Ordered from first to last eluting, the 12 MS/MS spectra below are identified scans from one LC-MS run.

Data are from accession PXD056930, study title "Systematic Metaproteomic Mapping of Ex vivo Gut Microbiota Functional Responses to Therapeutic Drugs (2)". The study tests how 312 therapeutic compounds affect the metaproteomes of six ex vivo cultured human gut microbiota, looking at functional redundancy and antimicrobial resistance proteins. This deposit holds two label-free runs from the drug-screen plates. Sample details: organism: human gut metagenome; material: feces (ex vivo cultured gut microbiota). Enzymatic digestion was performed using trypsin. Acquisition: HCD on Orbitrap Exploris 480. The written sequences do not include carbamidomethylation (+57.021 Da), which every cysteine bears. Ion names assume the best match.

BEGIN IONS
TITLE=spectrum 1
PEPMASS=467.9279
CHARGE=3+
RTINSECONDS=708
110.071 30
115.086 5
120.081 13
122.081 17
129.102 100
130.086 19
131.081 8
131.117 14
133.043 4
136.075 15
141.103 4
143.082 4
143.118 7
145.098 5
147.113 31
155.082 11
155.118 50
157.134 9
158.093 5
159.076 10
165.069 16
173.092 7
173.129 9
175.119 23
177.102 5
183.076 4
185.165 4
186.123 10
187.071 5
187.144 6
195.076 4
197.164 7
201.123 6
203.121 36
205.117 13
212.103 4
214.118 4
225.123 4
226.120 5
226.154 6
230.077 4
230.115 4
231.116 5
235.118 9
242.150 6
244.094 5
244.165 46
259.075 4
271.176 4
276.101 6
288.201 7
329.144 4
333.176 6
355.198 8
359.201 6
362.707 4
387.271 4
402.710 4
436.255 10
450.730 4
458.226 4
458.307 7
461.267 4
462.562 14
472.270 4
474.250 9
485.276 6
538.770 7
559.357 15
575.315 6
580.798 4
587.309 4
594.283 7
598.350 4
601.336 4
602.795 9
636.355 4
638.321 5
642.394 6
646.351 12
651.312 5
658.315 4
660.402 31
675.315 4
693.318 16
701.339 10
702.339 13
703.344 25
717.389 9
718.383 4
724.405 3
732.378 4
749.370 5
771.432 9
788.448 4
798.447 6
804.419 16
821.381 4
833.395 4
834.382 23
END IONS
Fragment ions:
129.102  y1-H2O
147.113  y1
130.086  y1-NH3
804.419  y8
646.351  y6
717.389  y7
359.201  y7++
485.276  b5
575.315  y5
333.176  y3
598.350  b6
461.267  y4
580.798  y12++
402.710  y8++
Match: KIADGLSAANKGEK
Confidence: highly likely
Alternatives: n/a
Mods: none
Precursor mass error: -0.3 ppm
Matched intensity: 22%
Cleavages seen: 9 of 13
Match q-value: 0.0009
Looks chimeric with: M[Oxidation]QTTAVIR (2+, m/z 468.25): y1 175.119, b2 276.101, y2 288.201, y3 387.271, y4 458.307, y5 559.357, y6 660.402

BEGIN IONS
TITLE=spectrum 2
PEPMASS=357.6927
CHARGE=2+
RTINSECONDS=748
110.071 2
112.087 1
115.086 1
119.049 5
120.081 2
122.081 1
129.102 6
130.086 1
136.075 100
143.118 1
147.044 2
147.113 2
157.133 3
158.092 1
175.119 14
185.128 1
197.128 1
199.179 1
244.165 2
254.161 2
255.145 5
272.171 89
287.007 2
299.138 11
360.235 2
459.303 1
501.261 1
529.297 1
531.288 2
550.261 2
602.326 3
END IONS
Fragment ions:
299.138  b3
129.102  y1-H2O
550.261  b6-H2O
147.113  y1
244.165  y2
130.086  y1-NH3
Match: NPSTAPK
Confidence: highly likely
Alternatives: n/a
Mods: none
Precursor mass error: +0.1 ppm
Matched intensity: 9%
Cleavages seen: 3 of 6
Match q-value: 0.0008

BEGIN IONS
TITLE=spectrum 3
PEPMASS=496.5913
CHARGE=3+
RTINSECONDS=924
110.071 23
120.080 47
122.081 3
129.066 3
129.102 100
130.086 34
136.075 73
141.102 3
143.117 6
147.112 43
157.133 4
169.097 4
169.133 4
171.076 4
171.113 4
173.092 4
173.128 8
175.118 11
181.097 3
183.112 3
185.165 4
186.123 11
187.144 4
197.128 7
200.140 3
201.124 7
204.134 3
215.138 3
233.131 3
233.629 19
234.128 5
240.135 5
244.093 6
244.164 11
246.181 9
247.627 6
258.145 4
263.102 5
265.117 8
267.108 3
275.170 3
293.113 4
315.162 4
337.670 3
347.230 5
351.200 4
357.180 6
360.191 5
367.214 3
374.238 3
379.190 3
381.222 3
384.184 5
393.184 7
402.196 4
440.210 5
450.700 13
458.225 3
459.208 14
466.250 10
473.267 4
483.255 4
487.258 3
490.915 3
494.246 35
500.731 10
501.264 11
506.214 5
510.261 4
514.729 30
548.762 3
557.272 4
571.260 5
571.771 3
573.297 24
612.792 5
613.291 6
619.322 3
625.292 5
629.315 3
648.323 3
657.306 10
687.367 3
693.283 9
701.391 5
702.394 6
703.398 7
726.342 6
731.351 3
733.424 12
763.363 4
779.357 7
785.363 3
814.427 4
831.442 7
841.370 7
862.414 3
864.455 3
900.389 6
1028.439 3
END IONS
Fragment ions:
129.102  y1-H2O
136.075  Y immonium
147.112  y1
494.246  b4
130.086  y1-NH3
514.729  b8++
110.071  H immonium
450.700  b7++
657.306  b5
466.250  a4
246.181  y2
703.398  y6
393.184  b6++
831.442  y7
900.389  b7
247.627  b4++
613.291  b10-NH3++
384.184  b6-H2O++
506.214  b8-NH3++
612.792  b10-H2O++
347.230  y3
814.427  y7-NH3
1028.439  b8
785.363  b6
629.315  a5
458.225  int DQLT
490.915  parent-NH3+++
Match: AREHYQDQLTVK
Confidence: almost certain
Alternatives: n/a
Mods: none
Precursor mass error: -0.5 ppm
Matched intensity: 51%
Cleavages seen: 8 of 11
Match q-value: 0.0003

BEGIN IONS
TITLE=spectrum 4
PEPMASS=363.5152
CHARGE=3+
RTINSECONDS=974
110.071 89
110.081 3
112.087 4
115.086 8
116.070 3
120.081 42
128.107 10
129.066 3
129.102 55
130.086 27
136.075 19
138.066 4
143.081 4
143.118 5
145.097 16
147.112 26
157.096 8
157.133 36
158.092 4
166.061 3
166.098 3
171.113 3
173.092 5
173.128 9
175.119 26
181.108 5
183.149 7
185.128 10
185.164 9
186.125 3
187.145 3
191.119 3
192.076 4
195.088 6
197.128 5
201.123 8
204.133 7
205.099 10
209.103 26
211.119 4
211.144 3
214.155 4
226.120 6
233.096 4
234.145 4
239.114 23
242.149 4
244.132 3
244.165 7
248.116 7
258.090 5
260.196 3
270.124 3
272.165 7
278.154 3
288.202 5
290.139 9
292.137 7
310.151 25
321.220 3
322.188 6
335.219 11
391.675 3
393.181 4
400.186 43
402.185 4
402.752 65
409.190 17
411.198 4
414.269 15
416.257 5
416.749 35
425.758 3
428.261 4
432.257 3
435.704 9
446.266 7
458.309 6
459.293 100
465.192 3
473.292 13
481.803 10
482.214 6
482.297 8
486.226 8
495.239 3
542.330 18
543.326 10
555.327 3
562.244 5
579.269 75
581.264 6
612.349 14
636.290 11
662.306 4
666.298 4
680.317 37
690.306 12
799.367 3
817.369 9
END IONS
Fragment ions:
110.071  H immonium
579.269  y4
400.186  y6-H2O++
120.081  F immonium
680.317  y5
175.119  y1
310.151  int TAH
409.190  y6++
817.369  y6
173.128  a2
290.139  y4++
435.704  y7-H2O++
486.226  y8-H2O++
201.123  b2
272.165  b3
244.165  a3
322.188  y2
482.214  y3
562.244  y4-NH3
112.087  R-NH3 immonium
662.306  y5-H2O
233.096  y3-NH3++
158.092  y1-NH3
411.198  int TAHT
465.192  y3-NH3
495.239  y8++
799.367  y6-H2O
Match: VTAHTPCFR
Confidence: almost certain
Alternatives: n/a
Mods: only the fixed ones
Precursor mass error: +0.4 ppm
Matched intensity: 37%
Cleavages seen: 8 of 8
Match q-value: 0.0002

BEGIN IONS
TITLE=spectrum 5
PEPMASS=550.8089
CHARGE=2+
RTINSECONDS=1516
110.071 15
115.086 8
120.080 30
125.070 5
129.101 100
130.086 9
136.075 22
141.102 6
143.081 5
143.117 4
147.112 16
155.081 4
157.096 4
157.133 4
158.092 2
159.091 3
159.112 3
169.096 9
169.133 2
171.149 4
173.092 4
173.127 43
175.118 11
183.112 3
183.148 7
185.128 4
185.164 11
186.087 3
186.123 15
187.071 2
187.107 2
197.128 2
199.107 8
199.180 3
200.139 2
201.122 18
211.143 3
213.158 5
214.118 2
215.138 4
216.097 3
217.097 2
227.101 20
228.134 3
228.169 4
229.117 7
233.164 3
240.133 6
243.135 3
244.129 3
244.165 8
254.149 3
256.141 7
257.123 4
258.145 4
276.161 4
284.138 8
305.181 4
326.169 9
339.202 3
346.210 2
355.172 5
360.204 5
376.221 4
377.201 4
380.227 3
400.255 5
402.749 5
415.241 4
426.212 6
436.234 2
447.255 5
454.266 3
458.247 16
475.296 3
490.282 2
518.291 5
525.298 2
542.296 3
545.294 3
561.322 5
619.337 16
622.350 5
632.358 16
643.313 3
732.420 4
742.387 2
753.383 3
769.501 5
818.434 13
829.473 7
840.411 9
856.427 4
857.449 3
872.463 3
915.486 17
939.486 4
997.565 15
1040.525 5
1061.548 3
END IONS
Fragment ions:
129.101  y1-H2O
915.486  y8
147.112  y1
632.358  y6
458.247  y8++
186.123  b2
818.434  y7
169.096  b2-NH3
130.086  y1-NH3
561.322  y5
258.145  y2-H2O
377.201  y3
159.091  W immonium
542.296  parent-NH3++
490.282  y4
Match: GKPWAALTEK
Confidence: almost certain
Alternatives: n/a
Mods: none
Precursor mass error: +0.6 ppm
Matched intensity: 31%
Cleavages seen: 7 of 9
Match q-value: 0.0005

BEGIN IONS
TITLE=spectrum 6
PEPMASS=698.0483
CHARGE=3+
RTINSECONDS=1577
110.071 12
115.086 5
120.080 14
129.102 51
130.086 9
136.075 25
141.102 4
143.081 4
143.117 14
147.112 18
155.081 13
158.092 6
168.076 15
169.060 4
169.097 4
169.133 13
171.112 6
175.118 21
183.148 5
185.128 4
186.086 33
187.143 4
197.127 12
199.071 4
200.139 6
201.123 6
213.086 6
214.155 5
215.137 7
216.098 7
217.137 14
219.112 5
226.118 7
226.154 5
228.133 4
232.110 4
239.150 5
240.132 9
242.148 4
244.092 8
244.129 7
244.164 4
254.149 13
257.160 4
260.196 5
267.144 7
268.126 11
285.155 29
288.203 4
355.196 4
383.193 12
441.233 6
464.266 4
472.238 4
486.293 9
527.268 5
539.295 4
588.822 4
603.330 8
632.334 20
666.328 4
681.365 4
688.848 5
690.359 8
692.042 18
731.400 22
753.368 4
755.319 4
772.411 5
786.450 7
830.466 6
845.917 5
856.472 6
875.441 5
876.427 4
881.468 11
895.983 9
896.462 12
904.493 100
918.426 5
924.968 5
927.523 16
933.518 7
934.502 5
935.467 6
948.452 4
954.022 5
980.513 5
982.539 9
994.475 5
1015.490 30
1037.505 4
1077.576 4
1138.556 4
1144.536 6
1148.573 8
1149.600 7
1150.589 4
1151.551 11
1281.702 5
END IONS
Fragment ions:
904.493  y16++
186.086  b2
285.155  b3
731.400  y7
175.118  y1
632.334  y6
692.042  parent-H2O+++
927.523  y9
168.076  b2-H2O
254.149  int GVP
268.126  b3-NH3
895.983  y16-NH3++
982.539  y18++
1148.573  b10-NH3
603.330  y16+++
267.144  b3-H2O
216.098  int GTG
158.092  a2
830.466  y8
1281.702  y12
954.022  y17++
1037.505  b9
169.060  b2-NH3
257.160  a3
355.196  int PEK
464.266  y9++
681.365  b12++
753.368  int PCLRPE
Match: QGVPCLRPEKPVVGTGIER
Confidence: almost certain
Alternatives: n/a
Mods: only the fixed ones
Precursor mass error: -1.3 ppm
Matched intensity: 41%
Cleavages seen: 10 of 18
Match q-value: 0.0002

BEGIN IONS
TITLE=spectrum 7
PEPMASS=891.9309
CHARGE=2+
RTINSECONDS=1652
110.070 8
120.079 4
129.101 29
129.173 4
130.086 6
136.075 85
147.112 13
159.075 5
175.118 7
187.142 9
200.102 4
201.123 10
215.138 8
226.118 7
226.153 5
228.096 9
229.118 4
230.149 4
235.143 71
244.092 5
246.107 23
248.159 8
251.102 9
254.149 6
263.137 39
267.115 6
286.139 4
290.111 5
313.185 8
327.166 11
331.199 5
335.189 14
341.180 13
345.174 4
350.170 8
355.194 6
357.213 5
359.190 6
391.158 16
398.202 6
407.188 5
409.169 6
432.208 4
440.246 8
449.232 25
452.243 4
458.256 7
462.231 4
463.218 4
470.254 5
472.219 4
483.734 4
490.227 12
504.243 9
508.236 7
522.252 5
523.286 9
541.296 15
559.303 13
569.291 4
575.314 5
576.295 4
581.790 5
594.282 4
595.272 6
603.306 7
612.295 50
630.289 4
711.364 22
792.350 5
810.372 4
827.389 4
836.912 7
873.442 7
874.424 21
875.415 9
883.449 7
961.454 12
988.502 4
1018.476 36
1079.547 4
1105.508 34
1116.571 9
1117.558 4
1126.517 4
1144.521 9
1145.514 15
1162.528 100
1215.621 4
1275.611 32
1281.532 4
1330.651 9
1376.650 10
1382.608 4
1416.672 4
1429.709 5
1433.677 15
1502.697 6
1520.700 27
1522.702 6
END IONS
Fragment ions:
1162.528  y11
136.075  Y immonium
235.143  a2
612.295  y5
263.137  b2
1018.476  y9
1105.508  y10
1275.611  y12
129.101  y1-H2O
1520.700  y15
449.232  y4
246.107  int SGT
711.364  y6
874.424  y7
1433.677  y14
335.189  y3
147.112  y1
961.454  y8
490.227  b5-H2O
1376.650  y13
1144.521  y11-H2O
187.142  int TL-CO
251.102  int YS
228.096  int SGT-H2O
350.170  b3
248.159  y2
215.138  int TL
508.236  b5
603.306  b6-H2O
359.190  int SGTL
595.272  y5-NH3
130.086  y1-NH3
409.169  int YSGT
1502.697  y15-H2O
159.075  int GT
407.188  b4
432.208  y4-NH3
594.282  y5-H2O
230.149  y2-H2O
Match: VYSGTLGSGSYVYNSTK
Confidence: almost certain
Alternatives: n/a
Mods: none
Precursor mass error: +0.0 ppm
Matched intensity: 67%
Cleavages seen: 15 of 16
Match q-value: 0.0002

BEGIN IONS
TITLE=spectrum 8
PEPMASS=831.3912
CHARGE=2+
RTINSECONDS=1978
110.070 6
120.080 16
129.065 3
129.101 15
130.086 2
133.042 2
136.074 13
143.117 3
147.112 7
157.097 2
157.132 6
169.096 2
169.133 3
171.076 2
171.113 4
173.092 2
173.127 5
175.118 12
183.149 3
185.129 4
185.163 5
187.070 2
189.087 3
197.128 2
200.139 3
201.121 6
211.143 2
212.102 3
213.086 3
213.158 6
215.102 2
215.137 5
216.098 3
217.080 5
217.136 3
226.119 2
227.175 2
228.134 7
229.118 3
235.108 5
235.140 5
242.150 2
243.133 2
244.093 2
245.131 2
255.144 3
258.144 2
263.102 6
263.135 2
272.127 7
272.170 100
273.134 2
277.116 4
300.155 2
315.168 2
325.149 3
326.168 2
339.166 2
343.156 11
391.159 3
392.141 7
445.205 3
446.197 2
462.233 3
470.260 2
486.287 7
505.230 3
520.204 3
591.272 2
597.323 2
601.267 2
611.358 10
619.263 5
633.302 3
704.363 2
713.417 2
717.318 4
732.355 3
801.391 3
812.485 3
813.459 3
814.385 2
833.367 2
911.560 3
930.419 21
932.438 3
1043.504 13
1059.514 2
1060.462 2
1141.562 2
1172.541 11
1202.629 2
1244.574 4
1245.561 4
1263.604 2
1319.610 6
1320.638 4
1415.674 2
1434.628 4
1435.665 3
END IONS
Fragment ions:
272.170  y2
930.419  y8
120.080  F immonium
129.101  int GV-CO
1043.504  y9
175.118  y1
1172.541  y10
343.156  b4
228.134  b3
392.141  int DFE
1319.610  y11
213.158  int IV
263.102  int DF
185.163  int IV-CO
215.137  int EI-CO
619.263  b6
217.080  int ES
277.116  int FE
1434.628  y12
717.318  y6
216.098  int NE-CO
189.087  int ES-CO
255.144  y2-NH3
732.355  b7
129.065  b2
200.139  a3
213.086  int DP
325.149  b4-H2O
243.133  int EI
244.093  int NE
601.267  b6-H2O
1059.514  b10
157.097  int GV
591.272  a6
215.102  int VD
Match: AGVDFEIVNNESDPR
Confidence: almost certain
Alternatives: n/a
Mods: none
Precursor mass error: -0.9 ppm
Matched intensity: 58%
Cleavages seen: 10 of 14
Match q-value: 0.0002

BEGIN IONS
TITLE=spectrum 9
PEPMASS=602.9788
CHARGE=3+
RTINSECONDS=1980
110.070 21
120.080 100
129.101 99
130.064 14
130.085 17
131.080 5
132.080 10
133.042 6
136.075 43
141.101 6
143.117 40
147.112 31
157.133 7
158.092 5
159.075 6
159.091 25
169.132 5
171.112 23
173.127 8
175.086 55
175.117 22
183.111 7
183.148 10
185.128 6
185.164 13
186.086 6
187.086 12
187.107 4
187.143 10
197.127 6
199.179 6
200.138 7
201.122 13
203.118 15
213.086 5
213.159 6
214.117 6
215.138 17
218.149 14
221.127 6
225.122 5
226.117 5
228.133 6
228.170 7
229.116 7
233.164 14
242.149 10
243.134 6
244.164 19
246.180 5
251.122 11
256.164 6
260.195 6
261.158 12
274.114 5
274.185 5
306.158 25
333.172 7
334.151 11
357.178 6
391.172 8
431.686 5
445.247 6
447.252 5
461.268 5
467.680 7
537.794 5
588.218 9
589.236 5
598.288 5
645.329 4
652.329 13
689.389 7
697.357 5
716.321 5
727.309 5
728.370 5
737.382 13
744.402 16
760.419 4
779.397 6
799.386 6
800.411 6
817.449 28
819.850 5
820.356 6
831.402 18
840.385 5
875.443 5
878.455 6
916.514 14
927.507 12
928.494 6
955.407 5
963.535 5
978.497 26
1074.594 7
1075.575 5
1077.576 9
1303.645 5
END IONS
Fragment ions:
120.080  F immonium
129.101  y1-H2O
147.112  y1
817.449  y8
306.158  a2
159.091  W immonium
130.085  y1-NH3
916.514  y9
652.329  y14++
737.382  y16++
334.151  b2
391.172  b3
1074.594  y11
689.389  y6
228.170  y2-H2O
228.133  int GLG
800.411  y8-NH3
447.252  y4
537.794  y11++
728.370  y16-H2O++
246.180  y2
1303.645  y14
760.419  y7
Match: FWGLGGDGTVGANKNSVK
Confidence: almost certain
Alternatives: n/a
Mods: none
Precursor mass error: +4.7 ppm
Matched intensity: 37%
Cleavages seen: 11 of 17
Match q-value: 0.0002

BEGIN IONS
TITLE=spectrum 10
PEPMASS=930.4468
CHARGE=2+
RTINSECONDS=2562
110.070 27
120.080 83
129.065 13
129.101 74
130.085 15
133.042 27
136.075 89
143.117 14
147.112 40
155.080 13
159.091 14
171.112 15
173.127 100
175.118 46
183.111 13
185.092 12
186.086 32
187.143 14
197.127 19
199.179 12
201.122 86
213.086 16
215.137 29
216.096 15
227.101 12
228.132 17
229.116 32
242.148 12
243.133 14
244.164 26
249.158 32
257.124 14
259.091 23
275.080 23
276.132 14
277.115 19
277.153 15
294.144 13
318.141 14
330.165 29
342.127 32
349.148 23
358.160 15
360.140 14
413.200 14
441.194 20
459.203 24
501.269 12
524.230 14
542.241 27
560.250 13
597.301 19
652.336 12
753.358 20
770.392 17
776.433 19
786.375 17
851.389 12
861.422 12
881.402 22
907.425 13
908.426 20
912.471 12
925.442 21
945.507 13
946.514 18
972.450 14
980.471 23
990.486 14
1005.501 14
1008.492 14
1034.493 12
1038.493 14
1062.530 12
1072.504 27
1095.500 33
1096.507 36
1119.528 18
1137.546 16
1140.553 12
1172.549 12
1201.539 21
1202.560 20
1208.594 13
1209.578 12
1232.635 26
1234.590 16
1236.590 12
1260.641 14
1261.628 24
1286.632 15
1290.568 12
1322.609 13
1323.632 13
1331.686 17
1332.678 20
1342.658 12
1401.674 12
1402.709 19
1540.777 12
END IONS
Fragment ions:
173.127  a2
201.122  b2
120.080  F immonium
342.127  int EET-H2O
330.165  b3
542.241  b5-H2O
1072.504  y9
459.203  b4
1201.539  y10
925.442  y8
441.194  b4-H2O
908.426  y8-NH3
277.115  y2-NH3
1137.546  y10-CH4SO
358.160  int VEE
257.124  int AGQ
360.140  int EET
276.132  y2-H2O
560.250  b5
907.425  y8-H2O
183.111  b2-H2O
294.144  y2
1401.674  y12
Match: TVEETVEFDKLM[Oxidation]AGQF
Confidence: highly likely
Alternatives: n/a
Mods: oxidation on M12
Precursor mass error: +7.1 ppm
Matched intensity: 30%
Cleavages seen: 8 of 15
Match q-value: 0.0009

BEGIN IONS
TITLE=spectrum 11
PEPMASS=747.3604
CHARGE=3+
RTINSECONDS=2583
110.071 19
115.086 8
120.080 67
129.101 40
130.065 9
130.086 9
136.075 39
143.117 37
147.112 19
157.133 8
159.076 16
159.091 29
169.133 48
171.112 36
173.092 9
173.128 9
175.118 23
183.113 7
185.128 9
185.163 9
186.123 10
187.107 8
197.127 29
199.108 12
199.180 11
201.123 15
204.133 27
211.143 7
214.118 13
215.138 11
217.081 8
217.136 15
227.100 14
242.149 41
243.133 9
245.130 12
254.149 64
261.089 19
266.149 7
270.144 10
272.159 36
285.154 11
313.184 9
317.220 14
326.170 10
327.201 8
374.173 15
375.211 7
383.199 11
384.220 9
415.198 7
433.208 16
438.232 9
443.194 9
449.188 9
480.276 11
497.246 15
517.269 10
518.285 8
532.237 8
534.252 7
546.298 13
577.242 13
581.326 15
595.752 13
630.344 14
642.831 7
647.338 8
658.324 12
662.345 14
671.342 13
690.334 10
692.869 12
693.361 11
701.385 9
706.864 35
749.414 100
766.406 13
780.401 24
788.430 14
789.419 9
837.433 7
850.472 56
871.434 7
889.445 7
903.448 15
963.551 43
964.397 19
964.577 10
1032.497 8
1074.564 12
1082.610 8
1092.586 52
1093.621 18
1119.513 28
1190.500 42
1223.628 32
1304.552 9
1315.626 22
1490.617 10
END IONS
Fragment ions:
1190.500  y9
242.149  b3
143.117  a2
171.112  b2
159.091  W immonium
175.118  y1
964.397  y7
577.242  y4
595.752  y9++
690.334  y5
1490.617  y11
1304.552  y10
438.232  b5-NH3
449.188  y3
Match: GIAVNVPVWNPENCIQCNR
Confidence: almost certain
Alternatives: n/a
Mods: only the fixed ones
Precursor mass error: -1.5 ppm
Matched intensity: 17%
Cleavages seen: 10 of 18
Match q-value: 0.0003
Looks chimeric with: ASLMELTPATYIGK (2+, m/z 747.90): y1 147.112, b2 159.076, y2 204.133, b3 272.159, y4 480.276, b5 532.237, y5 581.326, y7 749.414, y9 963.551, y10 1092.586, y11 1223.628

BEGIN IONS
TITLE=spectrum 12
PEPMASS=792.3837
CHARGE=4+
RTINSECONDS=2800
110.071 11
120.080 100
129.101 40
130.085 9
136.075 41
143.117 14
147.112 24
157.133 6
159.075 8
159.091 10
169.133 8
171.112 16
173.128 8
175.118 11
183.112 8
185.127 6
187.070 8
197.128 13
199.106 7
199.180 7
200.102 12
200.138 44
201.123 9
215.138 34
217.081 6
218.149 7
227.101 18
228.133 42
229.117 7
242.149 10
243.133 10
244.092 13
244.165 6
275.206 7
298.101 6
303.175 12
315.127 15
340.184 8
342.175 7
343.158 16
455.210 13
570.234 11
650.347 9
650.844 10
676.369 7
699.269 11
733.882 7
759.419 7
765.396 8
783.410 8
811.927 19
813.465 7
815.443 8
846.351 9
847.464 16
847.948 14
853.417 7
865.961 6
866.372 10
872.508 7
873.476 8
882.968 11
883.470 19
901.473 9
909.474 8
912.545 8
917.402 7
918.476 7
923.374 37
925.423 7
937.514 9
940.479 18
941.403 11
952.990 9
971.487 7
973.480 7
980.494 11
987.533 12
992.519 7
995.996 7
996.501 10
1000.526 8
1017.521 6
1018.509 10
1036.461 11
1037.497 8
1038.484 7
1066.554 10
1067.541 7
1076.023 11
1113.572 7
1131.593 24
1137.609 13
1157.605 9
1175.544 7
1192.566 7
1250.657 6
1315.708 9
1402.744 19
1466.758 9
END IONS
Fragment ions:
120.080  F immonium
228.133  int AGV
136.075  Y immonium
129.101  y1-H2O
215.138  a2
147.112  y1
883.470  y16++ M+1
811.927  y14++
940.479  y17++
343.158  int AGVD
315.127  int AQD
1137.609  y9
455.210  int PELD
200.102  int AAG
882.968  y16++
570.234  int PELDD
941.403  b8
243.133  b2
996.501  y18-NH3++ M+1
1066.554  y8
1466.758  y12
937.514  y7
130.085  y1-NH3
783.410  y13++
340.184  b3
733.882  y12++
275.206  y2
995.996  y18-NH3++
676.369  y11++
1113.572  y20++
Match: ELPELDDEFAQDAAGVDTLAEYKEEIKK
Confidence: highly likely
Alternatives: n/a
Mods: none
Precursor mass error: -5.8 ppm
Matched intensity: 44%
Cleavages seen: 14 of 27
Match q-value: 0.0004